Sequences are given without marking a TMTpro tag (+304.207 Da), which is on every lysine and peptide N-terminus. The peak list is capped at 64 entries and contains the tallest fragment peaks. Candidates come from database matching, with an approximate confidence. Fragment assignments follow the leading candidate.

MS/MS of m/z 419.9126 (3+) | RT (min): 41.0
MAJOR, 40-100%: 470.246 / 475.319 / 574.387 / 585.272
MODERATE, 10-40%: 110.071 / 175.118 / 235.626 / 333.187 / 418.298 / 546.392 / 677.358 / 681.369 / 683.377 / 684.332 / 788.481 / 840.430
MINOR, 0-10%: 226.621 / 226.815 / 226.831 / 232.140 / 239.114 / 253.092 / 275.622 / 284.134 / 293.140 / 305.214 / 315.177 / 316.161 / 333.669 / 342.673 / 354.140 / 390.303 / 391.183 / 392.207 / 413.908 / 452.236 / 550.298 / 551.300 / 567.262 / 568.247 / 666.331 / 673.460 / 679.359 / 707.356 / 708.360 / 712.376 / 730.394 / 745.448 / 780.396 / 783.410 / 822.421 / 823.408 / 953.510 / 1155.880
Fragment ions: 110.071 is imm H, 175.118 is y1, 226.621 is y4-H2O^2, 232.140 is y2, 235.626 is y4^2, 239.114 is internal-HT, 253.092 is internal-DH, 284.134 is y5-H2O^2, 293.140 is y5^2, 305.214 is whole tag, 315.177 is y3-H2O, 316.161 is y3-NH3, 333.187 is y3, 333.669 is y6-H2O^2, 342.673 is y6^2, 354.140 is internal-DHT, 390.303 is a1, 392.207 is y7^2, 413.908 is precursor-H2O^3, 418.298 is b1, 452.236 is y4-H2O, 470.246 is y4, 475.319 is b2, 546.392 is a3, 567.262 is y5-H2O, 568.247 is y5-NH3, 574.387 is b3, 585.272 is y5, 666.331 is y6-H2O, 673.460 is b4, 783.410 is y7, 788.481 is b5, 822.421 is y8-H2O, 823.408 is y8-NH3, 840.430 is y8
Candidate: IGVVDHTGR
Estimated confidence: secure, 99%
Other possibilities: none found
Mods: only the fixed ones
Elemental formula: C48[13C]7H93N15[15N]2O16
Calculated monoisotopic mass: 1256.7162 Da
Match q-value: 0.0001
Taxon: Bdellovibrio bacteriovorus
Neutral mass: 1256.716 Da
Residues the ladder does not order: none

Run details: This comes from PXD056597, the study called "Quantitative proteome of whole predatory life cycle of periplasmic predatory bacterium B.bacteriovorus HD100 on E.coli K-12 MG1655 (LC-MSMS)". Sample source (organism): Bdellovibrio bacteriovorus HD100. Experimental condition: strain: HD100 and K-12 MG1655; material: cell pellet; genotype: wild type; medium: Ca/HEPES buffer. enzyme=trypsin. Spectrometer: Orbitrap Fusion Lumos.